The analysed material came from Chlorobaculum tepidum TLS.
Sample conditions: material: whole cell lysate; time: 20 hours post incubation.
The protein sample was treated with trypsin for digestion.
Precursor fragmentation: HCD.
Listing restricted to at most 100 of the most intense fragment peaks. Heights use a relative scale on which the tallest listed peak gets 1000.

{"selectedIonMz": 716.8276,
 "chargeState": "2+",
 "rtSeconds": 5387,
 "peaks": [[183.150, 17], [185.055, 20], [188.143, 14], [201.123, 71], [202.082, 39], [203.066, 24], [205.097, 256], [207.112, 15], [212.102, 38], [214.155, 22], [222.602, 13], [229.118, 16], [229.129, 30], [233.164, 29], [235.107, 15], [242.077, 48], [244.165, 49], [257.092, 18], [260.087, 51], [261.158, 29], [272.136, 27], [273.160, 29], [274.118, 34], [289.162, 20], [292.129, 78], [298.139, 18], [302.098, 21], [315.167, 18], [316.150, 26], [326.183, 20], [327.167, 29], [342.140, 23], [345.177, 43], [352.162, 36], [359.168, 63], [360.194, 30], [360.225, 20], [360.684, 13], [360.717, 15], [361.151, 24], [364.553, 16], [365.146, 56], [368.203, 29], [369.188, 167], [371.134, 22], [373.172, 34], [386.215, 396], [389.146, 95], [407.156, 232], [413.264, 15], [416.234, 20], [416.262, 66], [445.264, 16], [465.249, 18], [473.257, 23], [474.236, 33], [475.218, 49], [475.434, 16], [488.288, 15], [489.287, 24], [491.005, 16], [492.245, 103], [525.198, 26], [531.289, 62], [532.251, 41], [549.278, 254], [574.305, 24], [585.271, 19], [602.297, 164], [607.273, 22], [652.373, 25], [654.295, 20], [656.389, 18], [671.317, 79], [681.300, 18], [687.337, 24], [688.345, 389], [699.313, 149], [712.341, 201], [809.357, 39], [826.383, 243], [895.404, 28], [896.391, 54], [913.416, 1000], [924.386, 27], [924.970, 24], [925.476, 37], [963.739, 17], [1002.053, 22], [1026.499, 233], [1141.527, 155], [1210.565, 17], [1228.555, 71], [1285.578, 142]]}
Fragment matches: 913.42 y7 | 386.22 y3 | 205.10 b2 | 549.28 y4 | 826.38 y6 | 1026.50 y8 | 407.16 b4 | 712.34 y5 | 369.19 y3-NH3 | 1141.53 y9 | 1285.58 y11 | 389.15 b4-H2O | 292.13 b3 | 201.12 internal IS | 1228.56 y10 | 365.15 internal SNY | 896.39 y7-NH3 | 260.09 internal GSD | 242.08 internal GSD-H2O | 532.25 y4-NH3 | 202.08 internal SN | 809.36 y6-NH3 | 212.10 internal PN | 373.17 internal GSDI | 274.12 b3-H2O | 368.20 y3-H2O | 895.40 y7-H2O | 272.14 y2-NH3 | 316.15 internal SDI | 203.07 internal SD | 607.27 b6 | 185.06 internal SD-H2O | 289.16 y2 | 315.17 internal ISN | 298.14 internal SDI-H2O | 229.12 internal DI
Rank 1: FGSDISNYYPNR, firm, 99%
Chemical formula: C64H89N17O21
Monoisotopic mass: 1431.6419 Da
Mass error: -0.9 ppm
Matched intensity: 66%
Cleavages seen: 10 of 11
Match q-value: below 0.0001
Measured neutral mass: 1431.641 Da
Residues whose order the peaks leave open: N11-R12